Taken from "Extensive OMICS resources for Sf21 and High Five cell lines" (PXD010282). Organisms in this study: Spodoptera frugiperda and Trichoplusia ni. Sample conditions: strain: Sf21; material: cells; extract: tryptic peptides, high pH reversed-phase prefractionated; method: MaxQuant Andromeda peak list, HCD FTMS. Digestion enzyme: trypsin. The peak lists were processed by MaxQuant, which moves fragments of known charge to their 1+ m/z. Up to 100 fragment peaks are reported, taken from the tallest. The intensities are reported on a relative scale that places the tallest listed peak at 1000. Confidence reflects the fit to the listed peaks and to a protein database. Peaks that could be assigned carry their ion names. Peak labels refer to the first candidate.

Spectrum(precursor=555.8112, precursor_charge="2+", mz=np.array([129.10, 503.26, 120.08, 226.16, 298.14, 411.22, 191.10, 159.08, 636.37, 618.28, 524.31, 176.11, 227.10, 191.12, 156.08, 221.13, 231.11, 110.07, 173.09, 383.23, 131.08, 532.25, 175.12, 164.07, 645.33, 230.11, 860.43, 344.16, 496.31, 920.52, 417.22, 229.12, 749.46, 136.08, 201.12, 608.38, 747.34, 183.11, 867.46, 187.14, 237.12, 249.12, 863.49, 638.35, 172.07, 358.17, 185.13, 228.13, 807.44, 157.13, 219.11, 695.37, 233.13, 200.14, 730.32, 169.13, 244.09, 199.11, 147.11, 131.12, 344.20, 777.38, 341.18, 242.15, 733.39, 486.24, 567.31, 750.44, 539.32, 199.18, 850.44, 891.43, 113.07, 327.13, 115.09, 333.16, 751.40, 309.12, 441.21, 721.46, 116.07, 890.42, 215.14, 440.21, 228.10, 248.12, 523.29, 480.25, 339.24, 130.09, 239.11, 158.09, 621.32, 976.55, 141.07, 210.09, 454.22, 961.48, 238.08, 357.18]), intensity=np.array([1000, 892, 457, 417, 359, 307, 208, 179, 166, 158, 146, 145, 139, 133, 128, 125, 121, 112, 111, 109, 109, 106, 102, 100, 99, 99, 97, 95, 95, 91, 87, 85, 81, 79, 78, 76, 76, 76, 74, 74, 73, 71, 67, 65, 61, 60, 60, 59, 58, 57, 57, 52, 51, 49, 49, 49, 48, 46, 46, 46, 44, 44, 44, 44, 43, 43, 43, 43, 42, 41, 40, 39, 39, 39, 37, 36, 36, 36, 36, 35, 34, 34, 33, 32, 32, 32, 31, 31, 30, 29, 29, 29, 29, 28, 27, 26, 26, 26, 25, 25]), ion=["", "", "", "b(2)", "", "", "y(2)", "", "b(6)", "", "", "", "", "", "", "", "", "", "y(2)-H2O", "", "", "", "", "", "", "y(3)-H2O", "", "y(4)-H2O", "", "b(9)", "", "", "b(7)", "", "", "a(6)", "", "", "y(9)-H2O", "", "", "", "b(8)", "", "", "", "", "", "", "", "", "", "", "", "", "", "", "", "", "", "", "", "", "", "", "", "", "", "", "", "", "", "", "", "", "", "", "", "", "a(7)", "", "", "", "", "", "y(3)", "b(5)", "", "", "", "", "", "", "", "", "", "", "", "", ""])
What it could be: {"PKPEALLNGTA": "99%"}
Modified residues: none
Formula: C49H83N13O16
Precursor error: -0.2 ppm
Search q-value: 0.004
Precursor neutral mass: 1109.608 Da
Residues whose order the peaks leave open: P1-K2, P3-A5, T10-A11